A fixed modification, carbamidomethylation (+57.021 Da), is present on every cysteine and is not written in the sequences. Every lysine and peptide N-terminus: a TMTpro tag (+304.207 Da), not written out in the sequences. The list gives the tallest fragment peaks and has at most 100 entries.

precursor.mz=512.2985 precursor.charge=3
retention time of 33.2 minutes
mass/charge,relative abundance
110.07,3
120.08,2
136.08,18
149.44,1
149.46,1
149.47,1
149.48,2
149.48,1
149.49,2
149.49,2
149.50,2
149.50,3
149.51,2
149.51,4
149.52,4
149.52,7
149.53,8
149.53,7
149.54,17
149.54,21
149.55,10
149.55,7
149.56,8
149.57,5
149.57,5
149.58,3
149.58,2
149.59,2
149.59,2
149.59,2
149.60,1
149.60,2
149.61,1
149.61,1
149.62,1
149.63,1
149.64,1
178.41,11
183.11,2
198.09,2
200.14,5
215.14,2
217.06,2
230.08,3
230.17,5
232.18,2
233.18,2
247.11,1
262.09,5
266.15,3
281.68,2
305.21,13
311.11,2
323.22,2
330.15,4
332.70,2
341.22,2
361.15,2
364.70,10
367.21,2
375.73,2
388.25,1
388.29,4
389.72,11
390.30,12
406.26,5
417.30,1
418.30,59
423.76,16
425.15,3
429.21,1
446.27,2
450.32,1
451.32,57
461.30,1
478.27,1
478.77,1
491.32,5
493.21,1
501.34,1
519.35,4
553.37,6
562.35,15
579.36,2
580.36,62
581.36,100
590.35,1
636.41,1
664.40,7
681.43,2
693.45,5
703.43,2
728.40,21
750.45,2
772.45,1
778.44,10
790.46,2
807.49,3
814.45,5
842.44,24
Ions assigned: {"451.32": "y1 +K", "580.36": "y2 +E", "693.45": "y3 +L", "807.49": "y4 +N", "418.30": "b1 +I", "581.36": "b2 +Y", "728.40": "b3 +M[Oxidation]", "842.44": "b4 +N", "562.35": "y2-18", "281.68": "y2-18^2", "790.46": "y4-17", "664.40": "b3-64", "778.44": "b4-64", "390.30": "a1", "553.37": "a2", "814.45": "a4", "262.09": "internal M[Oxidation]N", "311.11": "internal YM[Oxidation]", "425.15": "internal YM[Oxidation]N", "136.08": "Y immonium", "305.21": "whole tag"}
Top hit: IYM[Oxidation]NLEK [very high, 99%]
PTMs: oxidation on M3 | Elemental formula: C57[13C]14H117N11[15N]4O19S | Monoisotopic mass: 1533.8722 Da | Precursor mass error: +1.0 ppm | Matched intensity: 60% | Bonds covered: 6 of 6 | Organism: Homo sapiens | Residues the ladder does not order: none

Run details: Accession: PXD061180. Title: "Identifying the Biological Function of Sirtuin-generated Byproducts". The specimen is from Homo sapiens. Conditions of this sample: strain: HCT116; material: cell lysate; extract: soluble fraction after 48-58 °C heat gradient; multiplexed treatments: water control, O-acetyl-ADP-ribose, ADP-ribose, nicotinamide, NAD, AMP (1 mM each). Protease used: trypsin. The fragmentation method was HCD, and the measurements were made on Orbitrap Fusion Lumos.